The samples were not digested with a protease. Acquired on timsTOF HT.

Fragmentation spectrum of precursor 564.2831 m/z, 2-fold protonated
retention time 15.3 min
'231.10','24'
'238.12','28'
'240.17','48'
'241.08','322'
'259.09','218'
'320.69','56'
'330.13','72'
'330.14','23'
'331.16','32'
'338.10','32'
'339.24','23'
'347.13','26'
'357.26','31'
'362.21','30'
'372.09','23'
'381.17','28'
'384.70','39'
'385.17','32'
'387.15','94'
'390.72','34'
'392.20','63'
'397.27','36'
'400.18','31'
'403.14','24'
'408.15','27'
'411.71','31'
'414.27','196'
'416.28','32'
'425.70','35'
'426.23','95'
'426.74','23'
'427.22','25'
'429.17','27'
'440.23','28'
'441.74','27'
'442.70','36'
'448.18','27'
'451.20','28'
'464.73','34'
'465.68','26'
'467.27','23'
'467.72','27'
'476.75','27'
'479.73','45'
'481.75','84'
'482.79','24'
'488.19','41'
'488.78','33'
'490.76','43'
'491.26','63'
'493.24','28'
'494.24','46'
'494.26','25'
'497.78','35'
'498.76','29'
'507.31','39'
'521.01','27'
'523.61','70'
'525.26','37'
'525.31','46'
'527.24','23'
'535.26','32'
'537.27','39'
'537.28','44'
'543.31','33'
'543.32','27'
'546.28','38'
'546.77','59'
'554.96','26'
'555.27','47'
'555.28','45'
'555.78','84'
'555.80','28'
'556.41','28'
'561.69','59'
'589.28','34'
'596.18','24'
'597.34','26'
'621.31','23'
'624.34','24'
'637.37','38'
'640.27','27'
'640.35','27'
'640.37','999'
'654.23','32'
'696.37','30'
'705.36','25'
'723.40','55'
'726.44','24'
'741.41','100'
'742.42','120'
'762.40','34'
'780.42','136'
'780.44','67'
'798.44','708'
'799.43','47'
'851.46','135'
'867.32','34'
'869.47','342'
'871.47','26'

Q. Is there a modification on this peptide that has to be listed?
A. The answer is yes: acetylation on the N-terminus.

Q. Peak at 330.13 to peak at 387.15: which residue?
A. Between the peaks lies a gap of 57.02, matching glycine (G), for which the residue mass is 57.02.

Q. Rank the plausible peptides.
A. (ac)-SEAGTPEGPIK, 0.99

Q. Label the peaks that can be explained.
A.
m/z 241.08: b2-H2O
m/z 259.09: b2
m/z 320.69: y6²⁺
m/z 330.13: b3
m/z 339.24: y3-H2O
m/z 362.21: y7-H2O²⁺
m/z 381.17: PEGP internal
m/z 385.17: GTPE internal
m/z 387.15: b4
m/z 390.72: y8-H2O²⁺
m/z 414.27: y4
m/z 426.23: y9-H2O²⁺
m/z 488.19: b5
m/z 490.76: y10-H2O²⁺
m/z 494.26: PEGPI internal
m/z 525.31: y5-H2O
m/z 543.32: y5
m/z 555.28: parent-H2O²⁺
m/z 555.78: parent-NH3²⁺
m/z 640.37: y6
m/z 723.40: y7-H2O
m/z 741.41: y7
m/z 780.42: y8-H2O
m/z 798.44: y8
m/z 851.46: y9-H2O
m/z 869.47: y9

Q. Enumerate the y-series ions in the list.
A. y4, y5, y6, y7, y8 and y9.

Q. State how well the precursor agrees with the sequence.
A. A theoretical m/z of 564.2826 puts the error at +0.9 ppm.